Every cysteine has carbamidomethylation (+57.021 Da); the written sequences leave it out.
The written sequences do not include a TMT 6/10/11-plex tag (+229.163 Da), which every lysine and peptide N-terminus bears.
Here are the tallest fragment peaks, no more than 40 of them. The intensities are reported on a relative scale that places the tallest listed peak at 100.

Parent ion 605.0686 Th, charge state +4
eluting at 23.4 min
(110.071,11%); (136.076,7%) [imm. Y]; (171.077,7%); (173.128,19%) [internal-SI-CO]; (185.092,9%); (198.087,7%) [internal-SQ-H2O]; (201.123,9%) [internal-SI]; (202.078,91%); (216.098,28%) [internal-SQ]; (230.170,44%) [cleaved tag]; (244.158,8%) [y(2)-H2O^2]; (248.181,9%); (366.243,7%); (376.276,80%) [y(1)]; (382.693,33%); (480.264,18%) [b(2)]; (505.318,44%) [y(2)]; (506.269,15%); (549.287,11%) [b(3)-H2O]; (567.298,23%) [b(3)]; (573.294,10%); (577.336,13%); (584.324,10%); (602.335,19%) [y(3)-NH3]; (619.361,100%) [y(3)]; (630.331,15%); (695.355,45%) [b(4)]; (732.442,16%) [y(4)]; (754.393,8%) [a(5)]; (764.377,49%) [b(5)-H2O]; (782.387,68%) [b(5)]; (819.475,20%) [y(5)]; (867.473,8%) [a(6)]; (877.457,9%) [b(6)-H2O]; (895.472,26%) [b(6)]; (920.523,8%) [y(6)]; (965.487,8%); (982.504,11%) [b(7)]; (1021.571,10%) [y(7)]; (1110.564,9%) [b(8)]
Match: SYSQSISQQGTTTSINEK
Match probability: 99%
Not ruled out: none in contention
Modifications: only the fixed ones
Chemical formula: C96[13C]8H171N25[15N]2O38
Calculated monoisotopic mass: 2416.2487 Da
Mass error: -1.4 ppm
Matched intensity: 75%
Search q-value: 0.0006
From protein: Type IV secretion-system coupling protein DNA-binding domain-containing protein (SAMN05421785_11286, A0A1N7QJ48)
Protein positions: 546-563

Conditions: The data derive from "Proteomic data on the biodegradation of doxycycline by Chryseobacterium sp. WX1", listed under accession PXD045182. Sample organism: Chryseobacterium sp. P567. Sample details: strain: WX1; material: cells; time: 24 h; medium: doxycycline degradation medium. The proteins underwent trypsin digestion. Instrument: Orbitrap Exploris 480, HCD.